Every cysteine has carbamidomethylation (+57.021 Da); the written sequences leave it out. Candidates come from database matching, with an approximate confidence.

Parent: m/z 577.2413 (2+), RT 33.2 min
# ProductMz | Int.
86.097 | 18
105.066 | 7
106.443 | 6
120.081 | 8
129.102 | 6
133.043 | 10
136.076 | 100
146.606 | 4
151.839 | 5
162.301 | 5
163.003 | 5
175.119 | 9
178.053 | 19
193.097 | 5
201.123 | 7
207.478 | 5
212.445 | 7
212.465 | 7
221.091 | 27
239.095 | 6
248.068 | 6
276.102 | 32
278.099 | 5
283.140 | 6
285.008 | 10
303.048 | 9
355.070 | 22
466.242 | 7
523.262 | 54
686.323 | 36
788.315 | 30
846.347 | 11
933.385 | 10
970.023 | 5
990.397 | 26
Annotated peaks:
  120.081 imm(F)
  133.043 imm(C(cam))
  136.076 imm(Y)
  175.119 y1
  193.097 a2
  221.091 b2
  248.068 int(SC)
  466.242 y4
  523.262 y5
  686.323 y6
  846.347 y7
  933.385 y8
  990.397 y9
Candidate: YGSCYGSGFR (99%)
PTMs: only the fixed ones | Calculated monoisotopic mass: 1152.4658 Da | Intensity explained: 58% | Bonds covered: 7 of 9 | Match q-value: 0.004 | Neutral mass: 1152.468 Da | Specificity: one end was not made by the enzyme

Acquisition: One composite topsoil sample per location was analysed. Recorded for this sample: organism: soil microbial community; material: topsoil (0-10 cm, composite); extract: SDS boiling extraction, in-gel tryptic digest. Enzymatic digestion was performed using trypsin. Fragmentation was carried out by HCD, with Q Exactive as the instrument.